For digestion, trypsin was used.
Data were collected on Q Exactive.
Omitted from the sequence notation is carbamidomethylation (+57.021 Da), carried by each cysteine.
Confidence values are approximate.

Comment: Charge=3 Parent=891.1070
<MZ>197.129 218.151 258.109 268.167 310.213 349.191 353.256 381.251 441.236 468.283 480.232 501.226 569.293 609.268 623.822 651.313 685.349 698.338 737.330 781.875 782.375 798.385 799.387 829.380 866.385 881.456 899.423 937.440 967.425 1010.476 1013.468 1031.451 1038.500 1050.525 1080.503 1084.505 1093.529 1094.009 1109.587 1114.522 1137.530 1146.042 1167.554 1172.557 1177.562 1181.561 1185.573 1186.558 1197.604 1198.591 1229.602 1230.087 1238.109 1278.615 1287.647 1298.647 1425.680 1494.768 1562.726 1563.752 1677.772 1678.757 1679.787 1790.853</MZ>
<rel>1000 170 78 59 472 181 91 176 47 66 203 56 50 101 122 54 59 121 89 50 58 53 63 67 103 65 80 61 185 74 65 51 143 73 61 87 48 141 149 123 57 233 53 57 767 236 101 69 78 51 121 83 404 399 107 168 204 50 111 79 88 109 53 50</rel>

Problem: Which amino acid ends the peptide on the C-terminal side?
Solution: Lysine, written K.

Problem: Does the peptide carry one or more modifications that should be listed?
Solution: The answer is no.

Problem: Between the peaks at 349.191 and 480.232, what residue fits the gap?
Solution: Delta = 131.041; match: methionine (M) (residue mass 131.040).

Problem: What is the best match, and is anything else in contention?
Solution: PVLASQGLDIDHFTPLTEQEMMAK
Confidence in the match: confident, 99%

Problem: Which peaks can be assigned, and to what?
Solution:
218.151,y2
349.191,y3
480.232,y4
609.268,y5
737.330,y6
866.385,y7
967.425,y8
1080.503,y9
1177.562,y10
1278.615,y11
1425.680,y12
1562.726,y13
781.875,y13 2+
1677.772,y14
1790.853,y15
1038.500,y18 2+
1146.042,y20 2+
1181.561,y21 2+
1238.109,y22 2+
1287.647,y23 2+
197.129,b2
310.213,b3
381.251,b4
468.283,b5
1109.587,b11
623.822,b12 2+
1494.768,b14
1093.529,y19-H2O 2+
1094.009,y19-NH3 2+
1137.530,y20-NH3 2+
1172.557,y21-H2O 2+
353.256,a4
258.109,internal-EQ
441.236,internal-PLTE
569.293,internal-PLTEQ
698.338,internal-PLTEQE
782.375,y13 2+ iso1

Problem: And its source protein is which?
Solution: Protein kinase domain-containing protein (FUG_LOCUS122030, A0A2H3HJG0, Gibberella zeae), residues 369 to 392.

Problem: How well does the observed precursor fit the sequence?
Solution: m/z calculated: 891.1084. Resulting error: -1.6 ppm.

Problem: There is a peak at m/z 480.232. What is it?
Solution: At m/z 480.232: y4, corresponding to the last 4 residues (MMAK), charge 1+.